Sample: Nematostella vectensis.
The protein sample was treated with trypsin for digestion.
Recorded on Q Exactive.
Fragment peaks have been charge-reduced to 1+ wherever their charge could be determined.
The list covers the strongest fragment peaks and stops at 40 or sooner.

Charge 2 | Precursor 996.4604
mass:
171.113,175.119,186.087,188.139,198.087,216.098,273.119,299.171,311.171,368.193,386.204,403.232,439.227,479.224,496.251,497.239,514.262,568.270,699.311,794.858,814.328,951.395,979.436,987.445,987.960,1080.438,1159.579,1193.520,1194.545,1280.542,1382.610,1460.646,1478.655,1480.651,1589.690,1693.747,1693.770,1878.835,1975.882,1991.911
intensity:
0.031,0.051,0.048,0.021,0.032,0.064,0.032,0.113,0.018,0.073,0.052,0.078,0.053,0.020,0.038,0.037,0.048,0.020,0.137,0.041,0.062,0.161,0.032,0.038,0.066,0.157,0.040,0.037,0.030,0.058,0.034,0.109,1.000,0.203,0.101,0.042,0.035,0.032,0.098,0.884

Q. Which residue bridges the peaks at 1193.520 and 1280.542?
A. A gap of 87.022 fits serine (S), residue mass 87.032.

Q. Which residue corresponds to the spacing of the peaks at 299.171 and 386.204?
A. Observed 87.033, residue mass 87.032, matched to serine (S).

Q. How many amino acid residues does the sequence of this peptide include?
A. Residues: 17.

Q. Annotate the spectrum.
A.
175.12 → y1 +R
439.23 → y3 +TY
568.27 → y4 +E
699.31 → y5 +M
814.33 → y6 +D
951.40 → y7 +H
1080.44 → y8 +E
1193.52 → y9 +L
1280.54 → y10 +S
1478.66 → y12 +PT
1693.75 → y14 +SQ
1878.84 → y16 +GQ
171.11 → b2 +LG
299.17 → b3 +Q
386.20 → b4 +S
514.26 → b5 +Q
1460.65 → y12-H2O
1589.69 → y13-NH3
794.86 → y13-H2O++
368.19 → b4-H2O
496.25 → b5-H2O
497.24 → b5-NH3
987.45 → precursor-H2O++
1991.91 → precursor
186.09 → internal GQ
198.09 → internal QS-H2O
216.10 → internal QS
273.12 → internal GQS

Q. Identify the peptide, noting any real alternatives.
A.
- LGQSQPTSLEHDMETYR (secure)

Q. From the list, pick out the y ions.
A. y1, y3, y4, y5, y6, y7, y8, y9, y10, y12, y14 and y16.